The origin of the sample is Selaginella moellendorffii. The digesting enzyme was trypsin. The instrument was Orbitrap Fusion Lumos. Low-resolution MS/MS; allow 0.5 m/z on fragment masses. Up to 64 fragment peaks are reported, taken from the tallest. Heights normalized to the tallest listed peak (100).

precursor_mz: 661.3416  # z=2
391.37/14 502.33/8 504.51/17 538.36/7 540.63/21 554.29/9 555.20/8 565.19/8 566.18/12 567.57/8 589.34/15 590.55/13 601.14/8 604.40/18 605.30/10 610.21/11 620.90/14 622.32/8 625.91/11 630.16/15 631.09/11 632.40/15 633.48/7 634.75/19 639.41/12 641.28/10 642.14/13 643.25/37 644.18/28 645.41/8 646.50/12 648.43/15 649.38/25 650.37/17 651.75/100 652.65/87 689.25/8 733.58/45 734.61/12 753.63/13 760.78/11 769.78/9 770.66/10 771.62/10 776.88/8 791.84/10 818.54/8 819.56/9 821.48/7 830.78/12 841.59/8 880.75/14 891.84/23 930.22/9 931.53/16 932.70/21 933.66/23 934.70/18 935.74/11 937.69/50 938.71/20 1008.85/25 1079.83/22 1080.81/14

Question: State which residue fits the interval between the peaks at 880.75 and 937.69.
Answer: The separation is 56.94, consistent with glycine (G) at residue mass 57.02.

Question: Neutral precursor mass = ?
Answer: Neutral mass: 1320.669 Da; formula: (m/z − 1.00728) × 2.

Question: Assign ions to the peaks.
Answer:
y3 +SER	391.37
y4 +L	504.51
y5 +Q	632.40
y6 +T	733.58
y7 +F	880.75
y8 +G	937.69
y9 +A	1008.85
y10 +A	1079.83
y10^2+	540.63
b6	589.34
b8 +TQ	818.54
b9 +L	931.53
y5 isotope	633.48
y6 isotope	734.61
y8 isotope	938.71
y10 isotope	1080.81

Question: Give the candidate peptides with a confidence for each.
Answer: LEAAGFTQLSER (secure)

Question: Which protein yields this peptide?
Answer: Aspartyl aminopeptidase (SELMODRAFT_101663, D8RUW7), residues 58 to 69 (other genes whose proteins hold it: 1).

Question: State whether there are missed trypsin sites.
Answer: Count: 0.

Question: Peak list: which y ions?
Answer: y3, y4, y5, y6, y7, y8, y9 and y10.